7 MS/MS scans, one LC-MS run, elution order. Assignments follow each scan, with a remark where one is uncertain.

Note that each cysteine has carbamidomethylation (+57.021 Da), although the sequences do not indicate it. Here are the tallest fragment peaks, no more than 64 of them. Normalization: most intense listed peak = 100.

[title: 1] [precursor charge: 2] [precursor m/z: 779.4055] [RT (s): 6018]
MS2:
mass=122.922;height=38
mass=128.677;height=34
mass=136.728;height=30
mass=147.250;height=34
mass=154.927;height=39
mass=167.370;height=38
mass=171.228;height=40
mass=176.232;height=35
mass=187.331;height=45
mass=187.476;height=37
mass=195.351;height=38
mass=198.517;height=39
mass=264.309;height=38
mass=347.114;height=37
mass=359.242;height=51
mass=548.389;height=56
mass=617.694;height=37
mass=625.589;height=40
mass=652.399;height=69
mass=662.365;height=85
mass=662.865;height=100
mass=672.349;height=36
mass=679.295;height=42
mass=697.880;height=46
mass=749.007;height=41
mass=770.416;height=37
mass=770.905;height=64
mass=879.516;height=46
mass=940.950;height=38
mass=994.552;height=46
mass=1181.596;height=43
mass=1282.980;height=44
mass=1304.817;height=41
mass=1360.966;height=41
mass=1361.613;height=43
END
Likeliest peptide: YATK[Succinyl]DGVAHLLNR
Posterior probability: 0.90
Mods: succinylation on K4
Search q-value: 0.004
Stretches of unproven order: T3-K4, G6-A8, H9-R13
Marked peaks: 652.399 is y5, 879.516 is y8, 994.552 is y9, 662.365 is y11^2+, 697.880 is y12^2+, 679.295 is b5, 770.416 is p-H2O^2+, 770.905 is p-NH3^2+, 662.865 is y11^2+ iso1

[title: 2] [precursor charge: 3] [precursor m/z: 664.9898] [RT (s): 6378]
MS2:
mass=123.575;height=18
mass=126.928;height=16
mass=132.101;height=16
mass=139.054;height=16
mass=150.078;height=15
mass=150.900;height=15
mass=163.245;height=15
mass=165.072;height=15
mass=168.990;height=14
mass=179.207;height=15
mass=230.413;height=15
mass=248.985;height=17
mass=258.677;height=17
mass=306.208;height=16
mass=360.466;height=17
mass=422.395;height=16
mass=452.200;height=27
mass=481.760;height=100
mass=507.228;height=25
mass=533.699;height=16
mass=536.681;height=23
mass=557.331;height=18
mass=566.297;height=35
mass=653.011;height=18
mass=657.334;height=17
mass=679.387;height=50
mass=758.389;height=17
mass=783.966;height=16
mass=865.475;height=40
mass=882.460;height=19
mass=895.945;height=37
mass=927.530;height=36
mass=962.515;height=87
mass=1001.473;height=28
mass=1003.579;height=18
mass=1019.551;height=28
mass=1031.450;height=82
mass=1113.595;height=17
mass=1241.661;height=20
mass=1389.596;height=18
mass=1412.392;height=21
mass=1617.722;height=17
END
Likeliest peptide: TTTDHISM[Oxidation]AGPWLK[Succinyl]YR
Posterior probability: 0.90
Mods: oxidation on M8 and succinylation on K14
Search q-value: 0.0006
Stretches of unproven order: T3-M8, K14-R16
Marked peaks: 566.297 is y3, 679.387 is y4, 865.475 is y5, 962.515 is y6, 481.760 is y6^2+, 1019.551 is y7, 895.945 is y14^2+, 452.200 is b8^2+, 1031.450 is b10, 507.228 is b10-H2O^2+

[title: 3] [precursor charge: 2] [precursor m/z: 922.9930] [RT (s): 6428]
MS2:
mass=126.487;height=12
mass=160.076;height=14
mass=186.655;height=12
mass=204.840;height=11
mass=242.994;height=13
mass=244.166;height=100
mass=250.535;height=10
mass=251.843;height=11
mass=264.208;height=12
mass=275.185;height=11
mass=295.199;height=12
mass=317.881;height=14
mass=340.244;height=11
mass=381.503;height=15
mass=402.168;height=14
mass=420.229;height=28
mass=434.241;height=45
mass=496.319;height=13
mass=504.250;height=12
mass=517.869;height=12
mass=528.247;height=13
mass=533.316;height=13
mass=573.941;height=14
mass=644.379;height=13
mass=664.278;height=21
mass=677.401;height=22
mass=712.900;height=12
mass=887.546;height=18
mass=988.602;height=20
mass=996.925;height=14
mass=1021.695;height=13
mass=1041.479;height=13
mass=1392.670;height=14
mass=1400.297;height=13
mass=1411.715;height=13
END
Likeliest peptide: [Acetyl]-SSNAQVK[Succinyl]TPLPPAPAPK
Posterior probability: 0.90
Mods: acetylation on the N-terminus and succinylation on K7
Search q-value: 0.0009
Stretches of unproven order: S1-A4, Q5-K7, P11-A15, P16-K17
Marked peaks: 244.166 is y2, 677.401 is y7, 887.546 is y9, 988.602 is y10, 402.168 is b4, 528.247 is b9^2+, 434.241 is PPAPA internal

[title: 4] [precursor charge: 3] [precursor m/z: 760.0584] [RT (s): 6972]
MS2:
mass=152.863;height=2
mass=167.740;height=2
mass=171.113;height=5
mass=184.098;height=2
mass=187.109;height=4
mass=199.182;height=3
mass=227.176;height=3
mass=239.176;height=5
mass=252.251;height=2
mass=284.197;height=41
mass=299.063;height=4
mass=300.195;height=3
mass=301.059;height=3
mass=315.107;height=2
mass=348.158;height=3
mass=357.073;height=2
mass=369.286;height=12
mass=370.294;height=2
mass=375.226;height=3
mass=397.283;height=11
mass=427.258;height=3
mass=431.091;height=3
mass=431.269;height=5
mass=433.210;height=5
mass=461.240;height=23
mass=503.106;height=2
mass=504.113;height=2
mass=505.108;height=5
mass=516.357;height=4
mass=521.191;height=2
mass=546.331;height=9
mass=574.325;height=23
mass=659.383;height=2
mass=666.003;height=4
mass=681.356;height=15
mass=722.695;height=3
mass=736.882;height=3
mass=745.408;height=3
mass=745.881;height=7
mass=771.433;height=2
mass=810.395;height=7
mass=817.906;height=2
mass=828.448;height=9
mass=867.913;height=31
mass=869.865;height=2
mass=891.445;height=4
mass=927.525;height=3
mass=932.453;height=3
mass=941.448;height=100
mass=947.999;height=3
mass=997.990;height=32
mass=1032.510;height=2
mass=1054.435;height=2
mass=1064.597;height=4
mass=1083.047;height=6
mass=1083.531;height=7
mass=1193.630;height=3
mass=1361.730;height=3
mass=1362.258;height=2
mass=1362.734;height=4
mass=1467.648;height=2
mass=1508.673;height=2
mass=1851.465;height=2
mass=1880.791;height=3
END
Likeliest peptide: LGLIFDEEPAEHVGPVAEKK[Succinyl]
Posterior probability: 0.75
Also possible: LGLIFDEEPAEHVGPVAEK[Succinyl]K, probability 0.25
Positional isomers that this scan does not fully resolve.
Marked peaks, taking the likeliest candidate: 375.226 is y2, 771.433 is y6, 828.448 is y7, 927.525 is y8, 1193.630 is y10, 1361.730 is y12, 681.356 is y12^2+, 745.881 is y13^2+, 810.395 is y14^2+, 867.913 is y15^2+, 941.448 is y16^2+, 997.990 is y17^2+, 1083.047 is y19^2+, 171.113 is b2, 284.197 is b3, 397.283 is b4, 659.383 is b6, 736.882 is y13-H2O^2+, 932.453 is y16-H2O^2+, 369.286 is a4, 199.182 is LI-CO internal, 227.176 is LI internal, 431.269 is GLIF internal, 521.191 is FDEE internal, 1362.734 is y12 iso1

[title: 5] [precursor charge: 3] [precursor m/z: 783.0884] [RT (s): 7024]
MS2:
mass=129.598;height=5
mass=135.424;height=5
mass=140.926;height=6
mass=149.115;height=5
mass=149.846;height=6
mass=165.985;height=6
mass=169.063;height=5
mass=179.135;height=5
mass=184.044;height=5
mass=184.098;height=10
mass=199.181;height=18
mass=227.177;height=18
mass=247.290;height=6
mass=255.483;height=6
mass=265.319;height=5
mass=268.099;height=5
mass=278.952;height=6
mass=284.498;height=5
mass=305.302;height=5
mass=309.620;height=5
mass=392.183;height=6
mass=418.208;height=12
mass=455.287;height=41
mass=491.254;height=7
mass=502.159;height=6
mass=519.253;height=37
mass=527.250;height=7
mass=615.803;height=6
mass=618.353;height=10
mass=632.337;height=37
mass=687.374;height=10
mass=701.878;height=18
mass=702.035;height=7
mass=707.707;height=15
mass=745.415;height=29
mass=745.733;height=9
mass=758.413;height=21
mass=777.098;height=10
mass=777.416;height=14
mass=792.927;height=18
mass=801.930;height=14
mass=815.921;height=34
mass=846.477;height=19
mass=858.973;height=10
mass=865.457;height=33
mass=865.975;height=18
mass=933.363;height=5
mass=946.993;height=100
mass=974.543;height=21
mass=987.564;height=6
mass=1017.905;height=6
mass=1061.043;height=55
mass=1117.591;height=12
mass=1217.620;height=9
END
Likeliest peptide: ILK[Succinyl]YVDIGKNEGATLITGGER
Posterior probability: 0.99
Mods: succinylation on K3
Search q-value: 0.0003
Stretches of unproven order: G8-K9, N10-E11, G12-A13, G18-R21
Marked peaks: 418.208 is y4, 519.253 is y5, 632.337 is y6, 745.415 is y7, 846.477 is y8, 974.543 is y10, 1217.620 is y12, 701.878 is y14^2+, 758.413 is y15^2+, 815.921 is y16^2+, 865.457 is y17^2+, 946.993 is y18^2+, 1061.043 is y19^2+, 1117.591 is y20^2+, 227.177 is b2, 455.287 is b3, 618.353 is b4, 687.374 is b11^2+, 801.930 is b14^2+, 792.927 is b14-H2O^2+, 199.181 is a2, 777.098 is p-H2O^3+, 777.416 is p-NH3^3+, 392.183 is K[Succinyl]Y internal, 491.254 is K[Succinyl]YV internal

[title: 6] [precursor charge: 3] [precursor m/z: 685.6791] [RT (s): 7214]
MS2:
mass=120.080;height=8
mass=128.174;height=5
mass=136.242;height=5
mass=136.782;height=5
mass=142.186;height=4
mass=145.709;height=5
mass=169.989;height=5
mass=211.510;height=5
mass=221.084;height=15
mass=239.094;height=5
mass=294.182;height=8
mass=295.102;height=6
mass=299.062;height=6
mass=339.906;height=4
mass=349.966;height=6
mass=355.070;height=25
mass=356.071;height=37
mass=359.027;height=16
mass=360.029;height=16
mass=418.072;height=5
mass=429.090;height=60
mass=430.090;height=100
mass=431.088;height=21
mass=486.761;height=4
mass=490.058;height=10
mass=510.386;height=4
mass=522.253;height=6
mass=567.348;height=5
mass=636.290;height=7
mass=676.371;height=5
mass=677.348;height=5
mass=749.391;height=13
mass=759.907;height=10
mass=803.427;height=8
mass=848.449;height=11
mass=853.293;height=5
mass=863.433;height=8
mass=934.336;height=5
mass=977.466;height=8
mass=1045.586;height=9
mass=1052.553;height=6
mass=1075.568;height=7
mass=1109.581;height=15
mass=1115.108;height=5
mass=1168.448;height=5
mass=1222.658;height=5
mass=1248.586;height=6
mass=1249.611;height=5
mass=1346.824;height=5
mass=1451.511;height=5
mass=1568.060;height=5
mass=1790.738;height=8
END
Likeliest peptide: GQTYSPAQIGGFVLNK[Succinyl]M[Oxidation]K
Posterior probability: 0.55
Also possible: GQTYSPAQIGGFVLNKM[Oxidation]K[Succinyl], probability 0.45
Positional isomers that this scan does not fully resolve.
Marked peaks, taking the likeliest candidate: 522.253 is y3, 749.391 is y5, 848.449 is y6, 1052.553 is y8, 1109.581 is y9, 1222.658 is y10, 759.907 is y13^2+, 803.427 is y14^2+, 120.080 is immonium F

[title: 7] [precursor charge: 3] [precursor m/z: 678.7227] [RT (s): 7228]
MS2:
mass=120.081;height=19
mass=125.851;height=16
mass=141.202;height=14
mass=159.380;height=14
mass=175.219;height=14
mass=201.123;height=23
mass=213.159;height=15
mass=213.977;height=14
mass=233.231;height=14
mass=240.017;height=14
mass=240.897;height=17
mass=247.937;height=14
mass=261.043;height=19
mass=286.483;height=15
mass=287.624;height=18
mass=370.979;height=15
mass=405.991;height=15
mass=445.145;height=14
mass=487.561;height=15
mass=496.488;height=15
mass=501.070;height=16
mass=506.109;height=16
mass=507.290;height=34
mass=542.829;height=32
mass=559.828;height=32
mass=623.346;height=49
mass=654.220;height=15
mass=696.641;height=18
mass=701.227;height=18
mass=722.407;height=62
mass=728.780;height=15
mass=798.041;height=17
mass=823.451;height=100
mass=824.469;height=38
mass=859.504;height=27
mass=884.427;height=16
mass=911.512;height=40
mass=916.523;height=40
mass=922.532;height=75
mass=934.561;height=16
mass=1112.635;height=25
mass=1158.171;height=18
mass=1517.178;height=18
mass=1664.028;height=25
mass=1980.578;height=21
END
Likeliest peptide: IVKEEIFGPVVTVTKFK[Succinyl]
Posterior probability: 0.50
Also possible: IVKEEIFGPVVTVTK[Succinyl]FK, probability 0.50
Positional isomers that this scan does not fully resolve.
Marked peaks, taking the likeliest candidate: 623.346 is y4, 722.407 is y5, 823.451 is y6, 922.532 is y7, 559.828 is y9^2+, 911.512 is y15^2+, 213.159 is b2, 859.504 is b7, 916.523 is b8, 507.290 is b9^2+, 1112.635 is b10, 201.123 is VT internal, 120.081 is immonium F

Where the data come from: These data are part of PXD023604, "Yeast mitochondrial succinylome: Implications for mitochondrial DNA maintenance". The sample was sourced from Saccharomyces cerevisiae. The study maps lysine succinylation of proteins in purified mitochondria of Saccharomyces cerevisiae. Mitoplasts from wild type and an LSC1 deletion strain (succinyl-CoA ligase subunit) were analysed in biological triplicates, with anti-succinyllysine enrichment and a protein background aliquot. Mitoplast proteins acetone-precipitated, reduced, alkylated, trypsin-digested, oxidised with H2O2, C18 SPE; 5% kept for protein background, 95% enriched with anti-succinyllysine antibody resin; LC-MS/MS on LTQ Orbitrap Elite. Experimental condition: material: mitochondria (mitoplasts); genotype: wild type; extract: anti-succinyllysine enrichment. The peptides result from digestion with trypsin. How were the spectra acquired? On LTQ Orbitrap Elite, using HCD.